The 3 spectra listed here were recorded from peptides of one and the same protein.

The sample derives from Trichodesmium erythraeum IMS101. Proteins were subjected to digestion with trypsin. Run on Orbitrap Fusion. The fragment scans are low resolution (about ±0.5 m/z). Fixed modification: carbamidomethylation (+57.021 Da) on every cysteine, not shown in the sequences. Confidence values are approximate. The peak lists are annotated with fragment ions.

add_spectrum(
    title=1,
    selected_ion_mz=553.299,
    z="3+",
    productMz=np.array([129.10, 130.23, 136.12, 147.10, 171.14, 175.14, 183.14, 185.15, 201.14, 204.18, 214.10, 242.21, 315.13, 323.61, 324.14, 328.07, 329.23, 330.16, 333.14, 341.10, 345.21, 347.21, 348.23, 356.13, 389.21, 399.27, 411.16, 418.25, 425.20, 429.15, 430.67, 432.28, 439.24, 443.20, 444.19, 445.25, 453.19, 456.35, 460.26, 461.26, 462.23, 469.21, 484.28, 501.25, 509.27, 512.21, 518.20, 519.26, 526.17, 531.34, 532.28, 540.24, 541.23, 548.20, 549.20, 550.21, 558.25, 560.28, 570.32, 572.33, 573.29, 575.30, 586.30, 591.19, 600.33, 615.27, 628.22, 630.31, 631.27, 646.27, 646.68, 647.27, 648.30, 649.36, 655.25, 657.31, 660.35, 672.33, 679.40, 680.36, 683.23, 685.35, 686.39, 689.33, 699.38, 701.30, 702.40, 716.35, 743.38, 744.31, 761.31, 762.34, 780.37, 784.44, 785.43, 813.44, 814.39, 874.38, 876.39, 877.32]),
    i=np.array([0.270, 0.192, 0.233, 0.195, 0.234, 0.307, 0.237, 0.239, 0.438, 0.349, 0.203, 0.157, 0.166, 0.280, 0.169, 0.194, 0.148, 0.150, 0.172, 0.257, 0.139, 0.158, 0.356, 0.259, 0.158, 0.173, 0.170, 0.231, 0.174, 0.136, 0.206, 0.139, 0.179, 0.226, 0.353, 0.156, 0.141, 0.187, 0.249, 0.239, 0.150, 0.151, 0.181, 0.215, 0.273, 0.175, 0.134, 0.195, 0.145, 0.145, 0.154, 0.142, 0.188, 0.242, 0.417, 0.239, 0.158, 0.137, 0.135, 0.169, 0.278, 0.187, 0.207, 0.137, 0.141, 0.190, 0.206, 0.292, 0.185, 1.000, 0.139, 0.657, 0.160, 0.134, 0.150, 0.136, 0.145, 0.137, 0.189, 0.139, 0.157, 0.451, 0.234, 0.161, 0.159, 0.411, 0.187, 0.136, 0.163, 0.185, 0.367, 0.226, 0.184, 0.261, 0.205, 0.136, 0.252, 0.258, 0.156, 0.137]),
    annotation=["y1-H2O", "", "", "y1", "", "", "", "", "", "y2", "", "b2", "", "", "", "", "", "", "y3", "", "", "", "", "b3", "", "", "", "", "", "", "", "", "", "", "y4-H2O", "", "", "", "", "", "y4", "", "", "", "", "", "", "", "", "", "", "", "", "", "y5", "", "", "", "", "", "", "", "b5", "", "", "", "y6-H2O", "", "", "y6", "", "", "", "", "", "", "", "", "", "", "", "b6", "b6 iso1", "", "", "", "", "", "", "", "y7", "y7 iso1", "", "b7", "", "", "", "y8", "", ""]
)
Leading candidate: IKNVMVVLDPSEEGK (confident, 99%)

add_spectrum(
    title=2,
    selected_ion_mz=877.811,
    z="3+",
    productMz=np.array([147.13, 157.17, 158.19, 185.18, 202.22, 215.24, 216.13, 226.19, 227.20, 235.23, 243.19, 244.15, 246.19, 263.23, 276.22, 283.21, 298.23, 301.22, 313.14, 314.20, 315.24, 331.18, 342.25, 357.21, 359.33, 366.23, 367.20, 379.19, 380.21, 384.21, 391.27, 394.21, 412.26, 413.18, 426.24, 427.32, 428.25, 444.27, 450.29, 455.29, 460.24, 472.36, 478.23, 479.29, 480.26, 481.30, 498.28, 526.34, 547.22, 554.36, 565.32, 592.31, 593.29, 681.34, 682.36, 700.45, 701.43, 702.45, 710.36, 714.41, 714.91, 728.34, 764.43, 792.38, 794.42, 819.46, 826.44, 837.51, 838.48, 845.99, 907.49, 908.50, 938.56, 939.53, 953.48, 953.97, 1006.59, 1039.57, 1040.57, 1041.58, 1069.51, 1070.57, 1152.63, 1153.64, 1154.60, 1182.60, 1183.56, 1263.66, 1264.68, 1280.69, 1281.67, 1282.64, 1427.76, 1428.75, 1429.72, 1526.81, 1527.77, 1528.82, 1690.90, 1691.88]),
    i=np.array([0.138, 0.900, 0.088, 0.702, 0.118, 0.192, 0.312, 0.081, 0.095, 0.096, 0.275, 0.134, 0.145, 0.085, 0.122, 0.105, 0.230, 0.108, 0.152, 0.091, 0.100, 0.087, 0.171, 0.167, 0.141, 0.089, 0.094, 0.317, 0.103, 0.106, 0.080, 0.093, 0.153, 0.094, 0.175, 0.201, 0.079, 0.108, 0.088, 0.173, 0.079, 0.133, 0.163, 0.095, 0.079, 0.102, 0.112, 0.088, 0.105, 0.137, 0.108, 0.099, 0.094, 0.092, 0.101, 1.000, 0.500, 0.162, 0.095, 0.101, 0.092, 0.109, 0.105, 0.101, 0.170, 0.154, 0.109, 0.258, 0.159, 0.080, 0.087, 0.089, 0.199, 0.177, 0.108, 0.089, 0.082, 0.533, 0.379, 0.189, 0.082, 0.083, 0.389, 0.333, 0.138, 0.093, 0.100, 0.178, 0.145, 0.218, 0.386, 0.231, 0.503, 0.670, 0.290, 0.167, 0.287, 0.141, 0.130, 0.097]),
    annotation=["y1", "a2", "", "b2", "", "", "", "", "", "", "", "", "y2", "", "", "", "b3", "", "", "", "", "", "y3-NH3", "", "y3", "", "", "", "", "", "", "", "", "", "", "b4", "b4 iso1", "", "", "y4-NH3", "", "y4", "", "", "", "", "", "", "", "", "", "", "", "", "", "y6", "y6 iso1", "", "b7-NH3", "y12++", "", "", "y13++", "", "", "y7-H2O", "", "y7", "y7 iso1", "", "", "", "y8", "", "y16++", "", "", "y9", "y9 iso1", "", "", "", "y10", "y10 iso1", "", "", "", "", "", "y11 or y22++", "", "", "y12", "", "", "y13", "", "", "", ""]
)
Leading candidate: AILENSVSQYVFQLTTHPMLLVK (confident, 99%)

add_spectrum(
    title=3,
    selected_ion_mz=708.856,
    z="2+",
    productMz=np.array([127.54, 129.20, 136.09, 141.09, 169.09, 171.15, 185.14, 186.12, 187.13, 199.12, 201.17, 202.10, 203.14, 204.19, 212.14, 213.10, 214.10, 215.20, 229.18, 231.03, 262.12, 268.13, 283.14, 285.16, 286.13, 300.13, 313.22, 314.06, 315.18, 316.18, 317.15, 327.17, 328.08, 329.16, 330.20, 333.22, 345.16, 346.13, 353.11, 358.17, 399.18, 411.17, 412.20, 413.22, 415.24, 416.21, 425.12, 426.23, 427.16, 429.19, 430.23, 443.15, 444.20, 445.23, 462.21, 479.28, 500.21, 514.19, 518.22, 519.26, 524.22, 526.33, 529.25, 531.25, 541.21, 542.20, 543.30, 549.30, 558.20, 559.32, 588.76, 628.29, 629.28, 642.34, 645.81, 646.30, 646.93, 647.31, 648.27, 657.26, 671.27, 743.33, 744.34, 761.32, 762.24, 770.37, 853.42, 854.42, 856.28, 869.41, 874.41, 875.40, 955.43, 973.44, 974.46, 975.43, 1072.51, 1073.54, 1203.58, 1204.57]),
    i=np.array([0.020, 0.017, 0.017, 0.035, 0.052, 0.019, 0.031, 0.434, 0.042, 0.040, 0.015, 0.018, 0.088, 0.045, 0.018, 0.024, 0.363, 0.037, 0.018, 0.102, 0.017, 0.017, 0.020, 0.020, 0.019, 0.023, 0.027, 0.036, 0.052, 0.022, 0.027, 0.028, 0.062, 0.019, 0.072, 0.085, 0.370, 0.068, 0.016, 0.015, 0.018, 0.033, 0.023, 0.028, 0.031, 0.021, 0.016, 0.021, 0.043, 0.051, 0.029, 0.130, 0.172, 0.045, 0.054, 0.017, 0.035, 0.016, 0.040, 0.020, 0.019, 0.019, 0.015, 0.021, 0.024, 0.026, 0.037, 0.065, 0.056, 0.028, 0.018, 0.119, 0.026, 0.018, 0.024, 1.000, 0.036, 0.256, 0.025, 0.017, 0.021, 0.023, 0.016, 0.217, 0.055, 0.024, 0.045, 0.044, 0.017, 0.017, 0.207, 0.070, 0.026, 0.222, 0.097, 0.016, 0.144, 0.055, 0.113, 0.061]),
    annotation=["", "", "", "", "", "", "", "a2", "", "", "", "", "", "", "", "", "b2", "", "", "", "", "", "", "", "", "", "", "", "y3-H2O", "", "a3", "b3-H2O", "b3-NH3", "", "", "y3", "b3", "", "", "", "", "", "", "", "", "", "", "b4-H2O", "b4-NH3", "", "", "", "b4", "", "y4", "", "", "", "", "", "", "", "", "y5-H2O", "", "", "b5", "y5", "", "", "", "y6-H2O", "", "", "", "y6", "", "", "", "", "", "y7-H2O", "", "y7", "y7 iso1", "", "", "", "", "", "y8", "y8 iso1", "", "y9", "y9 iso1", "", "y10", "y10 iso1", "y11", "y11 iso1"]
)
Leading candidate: NVMVVLDPSEEGK (confident, 99%)

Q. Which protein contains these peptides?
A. UspA (Tery_4503, Q10W85).

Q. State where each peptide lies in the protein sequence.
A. AILENSVSQYVFQLTTHPMLLVK (110-132), IKNVMVVLDPSEEGK (140-154), NVMVVLDPSEEGK (142-154).

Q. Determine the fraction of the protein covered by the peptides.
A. 14%, that is 38 of 280 residues.